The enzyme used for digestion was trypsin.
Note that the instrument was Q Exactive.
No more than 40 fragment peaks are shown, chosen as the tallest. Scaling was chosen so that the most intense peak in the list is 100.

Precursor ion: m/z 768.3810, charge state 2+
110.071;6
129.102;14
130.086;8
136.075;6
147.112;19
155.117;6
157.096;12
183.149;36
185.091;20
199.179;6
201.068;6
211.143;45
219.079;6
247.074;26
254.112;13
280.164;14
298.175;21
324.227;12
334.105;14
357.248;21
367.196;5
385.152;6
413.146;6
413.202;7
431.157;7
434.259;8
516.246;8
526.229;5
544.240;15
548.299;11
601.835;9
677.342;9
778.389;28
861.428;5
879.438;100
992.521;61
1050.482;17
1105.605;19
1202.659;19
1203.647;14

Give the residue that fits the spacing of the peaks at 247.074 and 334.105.
Gap 87.031: serine (S), residue mass 87.032.

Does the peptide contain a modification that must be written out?
Nope.

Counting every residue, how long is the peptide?
Residue count: 14.

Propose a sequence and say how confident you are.
1. MDSPLITTENSTVK (very high, 99%)

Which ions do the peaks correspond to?
879.44 → y8
992.52 → y9
211.14 → internal PL
183.15 → internal PL-28
778.39 → y7
247.07 → b2
298.18 → internal SPL
185.09 → internal SP
1105.61 → y10
1202.66 → y11
147.11 → y1
544.24 → b5
129.10 → y1-18
280.16 → internal SPL-18
334.11 → b3
157.10 → internal SP-28
324.23 → internal PLI
548.30 → y5
601.84 → y11^2
677.34 → y6
130.09 → y1-17
434.26 → y4
516.25 → a5
413.20 → internal DSPL
431.16 → b4
413.15 → b4-18
219.08 → a2
526.23 → b5-18
861.43 → y8-18